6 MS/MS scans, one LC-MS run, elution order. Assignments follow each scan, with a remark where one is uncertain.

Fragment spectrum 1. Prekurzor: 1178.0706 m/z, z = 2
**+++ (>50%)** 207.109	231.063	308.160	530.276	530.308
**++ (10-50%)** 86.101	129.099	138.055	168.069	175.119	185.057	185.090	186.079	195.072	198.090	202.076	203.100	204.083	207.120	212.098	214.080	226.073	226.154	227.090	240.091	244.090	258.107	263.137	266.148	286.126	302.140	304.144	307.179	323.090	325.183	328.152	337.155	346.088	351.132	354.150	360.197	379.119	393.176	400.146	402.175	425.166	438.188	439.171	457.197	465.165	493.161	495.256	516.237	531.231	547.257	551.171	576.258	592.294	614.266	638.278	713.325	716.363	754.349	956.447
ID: NPISGSAVNSAGIDNNQAN(+0.98)AVQGR (70%)
Peak labels:
| m/z | ion |
|---|---|
| 175.119 | y1+ |
| 195.072 | b2-NH3+ |
| 212.098 | b2+ |
| 307.179 | b3-H2O+ |
| 308.160 | b3-NH3+ |
| 325.183 | b3+ |
| 360.197 | y3+ |
| 530.308 | y5+ |
| 716.363 | y7+ |

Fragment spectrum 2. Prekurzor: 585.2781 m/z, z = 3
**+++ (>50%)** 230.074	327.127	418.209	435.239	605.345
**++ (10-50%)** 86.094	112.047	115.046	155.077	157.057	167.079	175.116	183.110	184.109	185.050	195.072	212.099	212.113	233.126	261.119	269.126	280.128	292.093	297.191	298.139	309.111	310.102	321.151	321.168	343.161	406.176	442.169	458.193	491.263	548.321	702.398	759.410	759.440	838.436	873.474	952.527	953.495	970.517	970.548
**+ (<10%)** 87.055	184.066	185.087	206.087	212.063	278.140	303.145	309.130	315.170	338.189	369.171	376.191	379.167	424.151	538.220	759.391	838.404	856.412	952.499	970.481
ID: NN(+0.98)IDPNDPNGPGLPYR (70%) or N(+0.98)NIDPNDPNGPGLPYR (30%)
Peak labels, assuming the first:
| m/z | ion |
|---|---|
| 86.094 | imm. L/I |
| 87.055 | a1+ |
| 175.116 | y1+ |
| 212.063 | b2-H2O+ |
| 230.074 | b2+ |
| 269.126 | internal PNG |
| 315.170 | a3+ |
| 321.151 | y2-NH3+ |
| 327.127 | internal DPN |
| 338.189 | y2+ |
| 343.161 | b3+ |
| 418.209 | y3-NH3+ |
| 435.239 | y3+ |
| 458.193 | b4+ |
| 538.220 | b5-NH3+ |
| 548.321 | y4+ |
| 605.345 | y5+ |
| 702.398 | y6+ |
| 759.410 | y7+ |
| 856.412 | y8-NH3+ |
| 873.474 | y8+ |
| 953.495 | y9-NH3+ |
| 970.517 | y9+ |

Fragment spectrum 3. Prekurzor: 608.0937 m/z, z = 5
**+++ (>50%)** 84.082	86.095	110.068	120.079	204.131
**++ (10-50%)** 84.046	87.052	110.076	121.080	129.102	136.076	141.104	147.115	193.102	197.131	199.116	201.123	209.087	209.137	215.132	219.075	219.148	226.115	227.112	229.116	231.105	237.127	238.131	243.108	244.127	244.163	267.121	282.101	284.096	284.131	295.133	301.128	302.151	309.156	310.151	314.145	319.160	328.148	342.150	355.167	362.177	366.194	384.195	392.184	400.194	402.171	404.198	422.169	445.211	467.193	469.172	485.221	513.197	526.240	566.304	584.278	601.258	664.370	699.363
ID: KDMQFNDTTAHIEVNPETYHVFVDGK picked at isotope +1 (50%)
Peak labels:
| m/z | ion |
|---|---|
| 84.046 | imm. E-H2O |
| 84.082 | imm. K-NH3 |
| 86.095 | imm. L/I |
| 120.079 | imm. F |
| 121.080 | imm. F 13C |
| 129.102 | y1-H2O+ |
| 136.076 | imm. Y |
| 147.115 | y1+ |
| 204.131 | y2+ |
| 226.115 | b2-H2O+ |
| 243.108 | b4-H2O++ |
| 244.127 | b2+ |
| 310.151 | internal TAH |
| 319.160 | y3+ |
| 328.148 | internal PET |
| 400.194 | internal YHV |
| 402.171 | internal TYH |
| 485.221 | b4-H2O+ |
| 664.370 | y6+ |

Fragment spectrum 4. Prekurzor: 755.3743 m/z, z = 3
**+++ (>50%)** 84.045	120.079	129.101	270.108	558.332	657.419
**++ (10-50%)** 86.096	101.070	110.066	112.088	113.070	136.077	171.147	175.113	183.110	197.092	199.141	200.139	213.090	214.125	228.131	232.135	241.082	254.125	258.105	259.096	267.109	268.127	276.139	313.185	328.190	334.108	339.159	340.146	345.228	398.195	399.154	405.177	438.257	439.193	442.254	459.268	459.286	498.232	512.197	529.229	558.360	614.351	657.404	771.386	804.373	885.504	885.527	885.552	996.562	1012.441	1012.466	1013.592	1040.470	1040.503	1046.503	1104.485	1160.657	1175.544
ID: (+57.02)-M(+15.99)EEINREEFQEVVVNIGR (70%)
Peak labels:
| m/z | ion |
|---|---|
| 84.045 | imm. E-H2O |
| 86.096 | imm. L/I |
| 101.070 | imm. Q |
| 112.088 | imm. R-NH3 |
| 120.079 | imm. F |
| 175.113 | y1+ |
| 232.135 | y2+ |
| 270.108 | b2-CH4SO+ |
| 313.185 | internal VVN |
| 328.190 | y3-NH3+ |
| 334.108 | b2+ |
| 345.228 | y3+ |
| 399.154 | b3-CH4SO+ |
| 405.177 | internal EFQ |
| 442.254 | y4-NH3+ |
| 459.268 | y4+ |
| 558.332 | y5+ |
| 657.404 | y6+ |
| 804.373 | b12++ |
| 885.504 | y8+ |
| 996.562 | y9-NH3+ |
| 1013.592 | y9+ |
| 1040.470 | b8-CH4SO+ |
| 1104.485 | b8+ |
| 1160.657 | y10+ |

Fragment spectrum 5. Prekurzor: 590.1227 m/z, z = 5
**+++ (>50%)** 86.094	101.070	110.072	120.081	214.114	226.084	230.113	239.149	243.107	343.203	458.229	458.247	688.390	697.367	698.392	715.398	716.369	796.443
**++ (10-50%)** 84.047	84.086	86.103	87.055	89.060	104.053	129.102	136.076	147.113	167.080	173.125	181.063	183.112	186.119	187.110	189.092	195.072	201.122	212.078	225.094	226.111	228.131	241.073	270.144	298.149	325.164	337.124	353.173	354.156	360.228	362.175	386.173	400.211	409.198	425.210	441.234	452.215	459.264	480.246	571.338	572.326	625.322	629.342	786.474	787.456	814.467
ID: VRSDLGSVQNQMISTVNNISITQVNVK picked at isotope +2 (70%)
Peak labels:
| m/z | ion |
|---|---|
| 84.047 | imm. Q-NH3 |
| 86.094 | imm. L/I |
| 87.055 | imm. N |
| 101.070 | imm. Q |
| 104.053 | imm. M |
| 120.081 | b2-NH3++ |
| 129.102 | y1-H2O+ |
| 147.113 | y1+ |
| 239.149 | b2-NH3+ |
| 343.203 | b3+ |
| 360.228 | y3+ |
| 458.229 | b4+ |
| 571.338 | b5+ |
| 688.390 | y6+ |
| 697.367 | b7-H2O+ |
| 715.398 | b7+ |
| 796.443 | b8-H2O+ |
| 814.467 | b8+ |

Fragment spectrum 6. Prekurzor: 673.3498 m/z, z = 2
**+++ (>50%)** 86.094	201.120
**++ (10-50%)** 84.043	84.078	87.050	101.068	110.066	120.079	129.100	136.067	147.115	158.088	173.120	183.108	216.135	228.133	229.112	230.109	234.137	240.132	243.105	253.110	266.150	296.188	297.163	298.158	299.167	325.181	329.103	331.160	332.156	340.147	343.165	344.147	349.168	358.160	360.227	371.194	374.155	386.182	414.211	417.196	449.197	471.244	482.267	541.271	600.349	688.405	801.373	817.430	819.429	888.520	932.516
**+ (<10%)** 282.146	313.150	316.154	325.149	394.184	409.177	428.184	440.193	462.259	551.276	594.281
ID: DLNAILEDLN(+0.98)SK (98%)
Precursor error: +5.8 ppm | Explained intensity: 45%
Peak labels:
| m/z | ion |
|---|---|
| 84.043 | imm. E-H2O |
| 86.094 | imm. L/I |
| 147.115 | y1+ |
| 201.120 | a2+ |
| 216.135 | y2-H2O+ |
| 229.112 | b2+ |
| 234.137 | y2+ |
| 316.154 | internal LN(+0.98)S |
| 325.149 | b3-H2O+ |
| 331.160 | y3-H2O+ |
| 332.156 | y3-NH3+ |
| 343.165 | b3+ |
| 344.147 | internal DLN(+0.98) |
| 349.168 | y3+ |
| 358.160 | internal LED |
| 414.211 | b4+ |
| 462.259 | y4+ |
| 471.244 | internal ILED |
| 801.373 | y7-H2O+ |
| 819.429 | y7+ |
| 932.516 | y8+ |

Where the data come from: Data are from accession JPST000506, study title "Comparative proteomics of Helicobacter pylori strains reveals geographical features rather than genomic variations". Experimental condition: organism: Helicobacter pylori. Enzymatic digestion was performed using trypsin.